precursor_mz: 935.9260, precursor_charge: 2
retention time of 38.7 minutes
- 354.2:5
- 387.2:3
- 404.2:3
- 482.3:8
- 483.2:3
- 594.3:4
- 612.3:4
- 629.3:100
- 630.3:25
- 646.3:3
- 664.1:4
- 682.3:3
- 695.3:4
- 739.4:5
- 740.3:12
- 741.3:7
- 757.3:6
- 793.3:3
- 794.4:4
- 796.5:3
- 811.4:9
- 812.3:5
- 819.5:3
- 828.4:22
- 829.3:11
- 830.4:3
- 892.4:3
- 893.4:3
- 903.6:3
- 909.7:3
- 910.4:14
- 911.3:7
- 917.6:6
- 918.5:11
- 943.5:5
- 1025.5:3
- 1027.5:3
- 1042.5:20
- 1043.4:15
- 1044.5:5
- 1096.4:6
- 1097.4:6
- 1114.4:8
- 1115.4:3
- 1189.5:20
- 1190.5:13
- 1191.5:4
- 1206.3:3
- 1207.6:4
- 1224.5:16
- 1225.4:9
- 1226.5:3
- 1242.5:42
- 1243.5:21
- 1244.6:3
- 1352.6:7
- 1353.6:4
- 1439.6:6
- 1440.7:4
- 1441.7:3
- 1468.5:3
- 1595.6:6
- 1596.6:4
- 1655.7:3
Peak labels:
387.2: y3-NH3
612.3: y5-NH3
629.3: y5
630.3: y5 13C
664.1: b6-H2O
682.3: b6
739.4: y6-H2O
740.3: y6-NH3
741.3: y6-NH3 13C
757.3: y6
811.4: y7-NH3 or b7-H2O
828.4: y7
829.3: b7
830.4: b7 13C
892.4: y15(2+)
910.4: b8-H2O
943.5: y8
1042.5: y9
1096.4: b10-H2O
1114.4: b10
1115.4: b10 13C
1189.5: y10
1190.5: y10 13C
1224.5: b11-H2O
1242.5: b11
1243.5: b11 13C
1352.6: y11
1353.6: y11 13C
1595.6: b14
1596.6: b14 13C
1655.7: y14
Peptide call: SQSESYFVDAQPQQKE
Probability: 0.99
Competing matches: none close
Mods: none
Formula: C80H119N21O31
Theoretical neutral mass: 1869.8381 Da
Precursor mass error: -0.3 ppm
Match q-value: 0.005

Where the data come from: The protein sample was treated with trypsin for digestion. MS2 spectra: CID, acquired on LTQ Orbitrap Velos. Expect fragment mass errors of up to 0.5 m/z.